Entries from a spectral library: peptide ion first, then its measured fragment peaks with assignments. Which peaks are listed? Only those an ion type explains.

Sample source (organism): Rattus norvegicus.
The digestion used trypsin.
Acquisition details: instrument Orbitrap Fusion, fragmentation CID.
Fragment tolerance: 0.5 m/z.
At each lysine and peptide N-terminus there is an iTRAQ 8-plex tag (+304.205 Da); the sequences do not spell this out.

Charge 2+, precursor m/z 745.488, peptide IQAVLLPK
mz 418.37 intensity 30 [b1];
mz 451.36 intensity 20 [y1];
mz 546.41 intensity 15 [b2];
mz 548.42 intensity 100 [y2];
mz 549.37 intensity 22 [y2 13C];
mz 617.43 intensity 21 [b3];
mz 661.52 intensity 21 [y3];
mz 716.50 intensity 49 [b4];
mz 774.66 intensity 34 [y4];
mz 829.57 intensity 37 [b5];
mz 830.57 intensity 18 [b5 13C];
mz 873.65 intensity 18 [y5];
mz 942.68 intensity 84 [b6];
mz 943.64 intensity 36 [b6 13C];
mz 944.66 intensity 22 [y6];
mz 1072.73 intensity 25 [y7];
mz 1073.72 intensity 19 [y7 13C]
How sure: near certain, 99%